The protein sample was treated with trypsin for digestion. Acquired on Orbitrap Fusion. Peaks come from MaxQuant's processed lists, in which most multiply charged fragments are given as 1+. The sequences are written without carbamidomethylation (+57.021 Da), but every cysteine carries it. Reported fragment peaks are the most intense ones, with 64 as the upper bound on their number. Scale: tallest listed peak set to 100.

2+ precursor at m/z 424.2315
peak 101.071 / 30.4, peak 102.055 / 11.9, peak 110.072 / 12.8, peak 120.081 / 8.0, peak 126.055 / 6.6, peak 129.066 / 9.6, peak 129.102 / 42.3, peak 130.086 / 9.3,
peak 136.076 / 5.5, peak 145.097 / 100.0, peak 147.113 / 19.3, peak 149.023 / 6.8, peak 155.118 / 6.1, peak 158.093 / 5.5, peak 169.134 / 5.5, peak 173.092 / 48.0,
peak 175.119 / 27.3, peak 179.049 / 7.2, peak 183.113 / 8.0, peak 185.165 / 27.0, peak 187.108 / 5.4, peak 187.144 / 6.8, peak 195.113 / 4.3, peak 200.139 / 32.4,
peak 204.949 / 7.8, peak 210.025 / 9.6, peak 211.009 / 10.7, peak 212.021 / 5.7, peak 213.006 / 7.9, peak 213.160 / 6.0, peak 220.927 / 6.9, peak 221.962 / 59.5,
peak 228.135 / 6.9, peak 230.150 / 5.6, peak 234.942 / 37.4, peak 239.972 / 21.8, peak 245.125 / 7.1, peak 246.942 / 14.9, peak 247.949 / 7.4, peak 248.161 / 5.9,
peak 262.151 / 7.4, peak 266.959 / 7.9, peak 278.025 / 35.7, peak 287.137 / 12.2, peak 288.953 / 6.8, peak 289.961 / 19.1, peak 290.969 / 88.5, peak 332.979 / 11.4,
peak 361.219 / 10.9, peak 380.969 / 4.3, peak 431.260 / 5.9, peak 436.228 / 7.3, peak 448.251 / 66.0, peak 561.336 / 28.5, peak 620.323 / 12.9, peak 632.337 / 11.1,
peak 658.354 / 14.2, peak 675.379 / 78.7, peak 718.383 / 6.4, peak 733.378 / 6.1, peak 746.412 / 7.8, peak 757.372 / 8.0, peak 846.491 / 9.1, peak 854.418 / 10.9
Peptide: TANLSVSR, probability 90%
Theoretical neutral mass: 846.4559 Da
Mass error: -8.8 ppm
Intensity explained: 36%
Cleavages seen: 7 of 7
Neutral mass: 846.448 Da
Order not fixed by the main ion series: none
Marked peaks: a2 145.10, y1-NH3 158.09, b2 173.09, y1 175.12, y2-NH3 245.13, y2 262.15, b3 287.14, y3 361.22, y4 448.25, y5 561.34, y6-NH3 658.35, y6 675.38, y7 746.41